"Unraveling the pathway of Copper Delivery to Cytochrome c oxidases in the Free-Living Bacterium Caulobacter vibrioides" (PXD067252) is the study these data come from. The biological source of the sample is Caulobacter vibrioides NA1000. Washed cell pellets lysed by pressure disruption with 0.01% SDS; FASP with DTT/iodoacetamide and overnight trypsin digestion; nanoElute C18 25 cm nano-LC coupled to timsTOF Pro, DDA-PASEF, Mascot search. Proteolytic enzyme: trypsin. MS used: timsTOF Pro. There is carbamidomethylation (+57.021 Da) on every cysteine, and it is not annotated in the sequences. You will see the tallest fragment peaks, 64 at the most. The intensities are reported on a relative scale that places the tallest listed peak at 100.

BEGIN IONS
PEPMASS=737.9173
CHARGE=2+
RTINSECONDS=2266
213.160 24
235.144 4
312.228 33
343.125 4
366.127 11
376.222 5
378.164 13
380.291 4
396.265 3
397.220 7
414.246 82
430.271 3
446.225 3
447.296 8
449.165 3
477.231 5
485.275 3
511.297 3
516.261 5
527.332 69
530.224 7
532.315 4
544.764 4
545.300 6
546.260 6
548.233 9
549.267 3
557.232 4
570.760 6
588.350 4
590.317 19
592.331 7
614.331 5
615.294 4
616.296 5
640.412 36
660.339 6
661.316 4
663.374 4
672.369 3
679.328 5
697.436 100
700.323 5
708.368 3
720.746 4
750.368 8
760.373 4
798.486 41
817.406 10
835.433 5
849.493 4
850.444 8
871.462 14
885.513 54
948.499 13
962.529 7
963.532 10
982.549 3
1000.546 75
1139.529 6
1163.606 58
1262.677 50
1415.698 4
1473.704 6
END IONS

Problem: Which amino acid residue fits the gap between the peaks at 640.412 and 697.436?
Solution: A difference of 57.024 is observed; it matches glycine (G), residue mass 57.021.

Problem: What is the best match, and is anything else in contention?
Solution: IVVYDSTGILPAAR
Estimated confidence: 0.99
Other contenders: none close

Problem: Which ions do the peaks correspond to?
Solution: [(213.160, "b(2)"), (312.228, "b(3)"), (366.127, "int(YDS)"), (378.164, "int(VYD)"), (397.220, "y(4)-NH3"), (414.246, "y(4)"), (477.231, "int(VVYD)"), (527.332, "y(5)"), (590.317, "b(5)"), (640.412, "y(6)"), (672.369, "y(13)-H2O^2+"), (697.436, "y(7)"), (798.486, "y(8)"), (817.406, "b(8)-H2O"), (835.433, "b(8)"), (885.513, "y(9)"), (948.499, "b(9)"), (1000.546, "y(10)"), (1163.606, "y(11)"), (1262.677, "y(12)")]

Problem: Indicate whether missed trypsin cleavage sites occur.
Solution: Zero.